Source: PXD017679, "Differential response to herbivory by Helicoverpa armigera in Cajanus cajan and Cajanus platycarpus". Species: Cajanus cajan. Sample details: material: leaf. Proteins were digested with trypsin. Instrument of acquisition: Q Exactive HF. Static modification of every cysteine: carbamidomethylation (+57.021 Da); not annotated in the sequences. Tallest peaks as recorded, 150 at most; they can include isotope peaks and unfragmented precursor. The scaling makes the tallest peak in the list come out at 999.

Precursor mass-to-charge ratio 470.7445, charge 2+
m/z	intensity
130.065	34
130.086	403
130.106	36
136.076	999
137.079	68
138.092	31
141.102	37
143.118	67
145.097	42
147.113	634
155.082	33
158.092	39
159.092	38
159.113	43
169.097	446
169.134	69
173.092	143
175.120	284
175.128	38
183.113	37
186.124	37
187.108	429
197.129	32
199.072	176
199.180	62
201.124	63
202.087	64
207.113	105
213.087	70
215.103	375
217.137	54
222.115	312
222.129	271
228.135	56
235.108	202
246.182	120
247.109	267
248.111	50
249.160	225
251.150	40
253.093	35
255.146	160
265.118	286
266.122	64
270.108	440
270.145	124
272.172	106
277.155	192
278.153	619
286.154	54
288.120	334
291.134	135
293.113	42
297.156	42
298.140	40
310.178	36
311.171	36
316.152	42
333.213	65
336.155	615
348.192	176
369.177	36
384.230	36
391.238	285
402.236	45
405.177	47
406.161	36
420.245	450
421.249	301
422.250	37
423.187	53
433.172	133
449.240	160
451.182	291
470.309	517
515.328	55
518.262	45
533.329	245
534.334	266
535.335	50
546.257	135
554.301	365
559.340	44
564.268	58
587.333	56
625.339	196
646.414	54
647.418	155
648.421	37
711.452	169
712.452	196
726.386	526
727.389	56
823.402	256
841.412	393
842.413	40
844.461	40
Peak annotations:
130.09	y1-NH3
136.08	immonium Y
137.08	immonium Y M+1
147.11	y1
187.11	a2
215.10	b2
270.11	internal DTA-H2O
278.15	y2
288.12	internal DTA
298.14	b3-H2O
316.15	b3
336.16	internal TAY
348.19	internal AYL
369.18	b4-H2O
391.24	y3
449.24	internal TAYL
451.18	internal DTAY
554.30	y4
625.34	y5
726.39	y6
727.39	y6 M+1
823.40	y7-H2O
841.41	y7
842.41	y7 M+1
Sequence: VDTAYLMK
Confidence in the match: very strong
Alternatives: none
Chemical formula: C42H69N9O13S; Theoretical neutral mass: 939.4736 Da; Source protein: soluble epoxide hydrolase (KK1_007068, A0A151U539); Observed mass: 939.474 Da
Likely also present: EYIISSVK/2 at m/z 469.76, with y2 246.18, b2 293.11, y3 333.21, y4 420.25, y5 533.33, y6 646.41